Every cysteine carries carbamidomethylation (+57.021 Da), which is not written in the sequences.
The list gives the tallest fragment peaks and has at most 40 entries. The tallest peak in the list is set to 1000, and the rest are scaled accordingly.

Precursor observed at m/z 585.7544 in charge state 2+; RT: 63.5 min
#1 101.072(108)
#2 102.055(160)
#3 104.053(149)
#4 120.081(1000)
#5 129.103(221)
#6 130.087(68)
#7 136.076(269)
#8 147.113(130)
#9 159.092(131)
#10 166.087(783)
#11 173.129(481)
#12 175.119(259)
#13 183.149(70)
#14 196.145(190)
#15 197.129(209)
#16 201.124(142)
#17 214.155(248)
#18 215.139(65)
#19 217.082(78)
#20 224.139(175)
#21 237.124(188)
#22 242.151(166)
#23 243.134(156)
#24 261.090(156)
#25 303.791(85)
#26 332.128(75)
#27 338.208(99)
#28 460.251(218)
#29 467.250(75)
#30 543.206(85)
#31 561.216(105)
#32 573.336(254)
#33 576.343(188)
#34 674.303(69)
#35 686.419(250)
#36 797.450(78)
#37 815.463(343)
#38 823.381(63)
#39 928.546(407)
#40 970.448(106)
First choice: AGSESEIMEAF [0.85]; else something unlisted [0.15]
Modifications: none; Chemical formula: C49H75N11O20S; Error: +2.7 ppm; Cleavages seen: 4 of 10; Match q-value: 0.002; Source protein: Calmodulin-like protein 12 (LOC116305655, A0A6P8IVY0); Cleavage: one end was not made by the enzyme; Residues whose order the peaks leave open: A1-E6, M8-E9
Matched peaks: 120.081 (immonium F), 166.087 (y1), 237.124 (y2), 102.055 (immonium E), 104.053 (immonium M), 101.072 (a2), 561.216 (b6), 543.206 (b6-H2O), 332.128 (internal MEA), 674.303 (b7)

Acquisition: This sample is of Actinia fragacea origin. Recorded for this sample: extract: SDT buffer protein extract, trypsin digest. Proteolytic enzyme: trypsin. Peptides were fragmented with HCD and the spectra were recorded on Q Exactive HF.